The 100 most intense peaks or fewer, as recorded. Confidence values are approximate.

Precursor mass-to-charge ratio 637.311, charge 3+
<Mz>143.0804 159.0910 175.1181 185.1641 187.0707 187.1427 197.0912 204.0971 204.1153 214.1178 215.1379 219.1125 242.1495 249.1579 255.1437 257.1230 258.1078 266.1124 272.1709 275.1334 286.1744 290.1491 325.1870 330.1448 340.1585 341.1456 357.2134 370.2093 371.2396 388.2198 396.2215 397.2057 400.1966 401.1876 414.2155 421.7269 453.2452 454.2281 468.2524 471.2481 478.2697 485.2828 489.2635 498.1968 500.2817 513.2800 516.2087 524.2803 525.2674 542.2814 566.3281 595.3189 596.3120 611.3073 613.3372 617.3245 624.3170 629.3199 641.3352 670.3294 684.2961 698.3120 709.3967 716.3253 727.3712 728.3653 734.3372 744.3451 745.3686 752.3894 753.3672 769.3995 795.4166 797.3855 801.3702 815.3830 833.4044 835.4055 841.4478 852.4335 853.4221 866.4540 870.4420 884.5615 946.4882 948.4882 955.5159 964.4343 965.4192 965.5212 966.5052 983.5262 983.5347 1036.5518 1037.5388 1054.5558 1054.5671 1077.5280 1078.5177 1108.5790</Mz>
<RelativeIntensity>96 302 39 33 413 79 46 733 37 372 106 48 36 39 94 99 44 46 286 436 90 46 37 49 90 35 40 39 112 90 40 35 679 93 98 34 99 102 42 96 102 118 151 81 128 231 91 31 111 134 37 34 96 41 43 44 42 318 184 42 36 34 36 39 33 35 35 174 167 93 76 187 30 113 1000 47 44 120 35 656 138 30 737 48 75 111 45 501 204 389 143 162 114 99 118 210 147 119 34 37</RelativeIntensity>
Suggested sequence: EGPYSISVLYGDEEVPR
Estimated probability: 0.99
Also possible: -
Mods: none
Molecular formula: C85H128N20O30
Calculated monoisotopic mass: 1908.9105 Da
Intensity explained: 28%
Protein: Filamin-A (FLNA, P21333)
Location: 1516-1532
Organism: Homo sapiens
Precursor neutral mass: 1908.911 Da
Residues whose order the peaks leave open: E1-G2, P3-S7
Fragment annotation: y7 801.3702, y8 964.4343, b2 187.0707, y5 629.3199, y2 272.1709, y6 744.3451, y15-H2O 2+ 853.4221, y4 500.2817, y9 1077.5280, y3 371.2396, y2-NH3 255.1437, y7 2+ 401.1876, b5-H2O 516.2087, b9 946.4882, b8-H2O 815.3830, b3-H2O 266.1124, b8 833.4044, y5-H2O 611.3073, y1 175.1181, b7-H2O 716.3253, b7 734.3372

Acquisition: The biological material was derived from Homo sapiens. The sample: strain: HCT116; material: cells; treatment: doxorubicin and biotin; dose: doxorubicin 1 µM; biotin 50 µM; time: 24 h; medium: McCoy's 5A with dialyzed FBS; extract: streptavidin enrichment of biotinylated proteins. Cleaved with trypsin. What were the spectra measured on? Q Exactive. The peak lists were processed by MaxQuant, which moves fragments of known charge to their 1+ m/z.